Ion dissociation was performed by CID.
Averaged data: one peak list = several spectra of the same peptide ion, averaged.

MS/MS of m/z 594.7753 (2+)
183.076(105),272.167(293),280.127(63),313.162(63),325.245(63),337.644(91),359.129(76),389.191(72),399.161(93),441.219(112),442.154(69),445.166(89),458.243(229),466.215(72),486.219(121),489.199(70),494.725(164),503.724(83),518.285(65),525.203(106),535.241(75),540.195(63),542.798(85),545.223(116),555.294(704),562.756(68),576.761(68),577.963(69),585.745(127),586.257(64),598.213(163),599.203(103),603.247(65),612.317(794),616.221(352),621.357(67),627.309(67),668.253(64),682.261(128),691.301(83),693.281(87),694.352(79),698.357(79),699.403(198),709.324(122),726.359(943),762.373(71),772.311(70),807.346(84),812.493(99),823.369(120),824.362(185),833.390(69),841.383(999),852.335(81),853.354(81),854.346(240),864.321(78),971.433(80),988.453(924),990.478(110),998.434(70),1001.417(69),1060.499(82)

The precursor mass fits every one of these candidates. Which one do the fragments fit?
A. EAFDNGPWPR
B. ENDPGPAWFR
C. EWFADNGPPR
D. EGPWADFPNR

Option A: EAFDNGPWPR. Matched b and y ions: 8 for A, 1 for B, 2 for C and 0 for D.

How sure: almost certain
What each peak is: 183.08: b_2-H2O | 272.17: y_2 | 441.22: y_3-NH3 | 445.17: b_4-H2O | 458.24: y_3 | 486.22: y_8-NH3^2+ | 494.73: y_8^2+ | 555.29: y_4 | 586.26: precursor-NH3^2+ | 612.32: y_5 | 616.22: b_6-H2O | 709.32: y_6-NH3 | 726.36: y_6 | 823.37: y_7-H2O | 824.36: y_7-NH3 | 841.38: y_7 | 971.43: y_8-NH3 | 988.45: y_8